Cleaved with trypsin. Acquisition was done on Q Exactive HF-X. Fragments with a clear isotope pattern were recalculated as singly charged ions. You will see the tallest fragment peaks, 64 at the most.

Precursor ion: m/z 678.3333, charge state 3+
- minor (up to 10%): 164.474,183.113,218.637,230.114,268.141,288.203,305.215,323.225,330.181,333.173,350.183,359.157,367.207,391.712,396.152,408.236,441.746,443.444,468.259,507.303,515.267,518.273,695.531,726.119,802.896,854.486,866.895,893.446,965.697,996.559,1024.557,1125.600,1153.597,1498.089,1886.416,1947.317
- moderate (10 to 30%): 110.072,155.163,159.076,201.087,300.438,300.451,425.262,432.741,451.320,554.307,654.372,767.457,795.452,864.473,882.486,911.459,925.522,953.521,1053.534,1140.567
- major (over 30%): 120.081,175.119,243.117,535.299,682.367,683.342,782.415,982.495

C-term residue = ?
Arginine [R].

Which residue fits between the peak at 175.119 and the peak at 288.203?
Observed difference: 113.084. Matching residue: leucine or isoleucine (L/I). Residue mass: 113.084.

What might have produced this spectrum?
[Acetyl]-S[Phospho]RVPAFLSAAEVEEHLR, probability 99%

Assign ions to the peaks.
110.072: immonium H
120.081: immonium F
159.076: int. SA
175.119: y1
201.087: int. AE
230.114: int. SAA
268.141: b2-H3PO4
288.203: y2
333.173: y5-H2O++
359.157: int. SAAE
367.207: b3-H3PO4
391.712: y6++
396.152: int. EEH
408.236: y3-NH3
425.262: y3
441.746: b8-H3PO4++
535.299: b5-H3PO4
554.307: y4
682.367: b6-H3PO4
683.342: y5
782.415: y6
795.452: b7-H3PO4
882.486: b8-H3PO4
893.446: y7-H2O
911.459: y7
953.521: b9-H3PO4
982.495: y8
1024.557: b10-H3PO4
1053.534: y9
1140.567: y10
1153.597: b11-H3PO4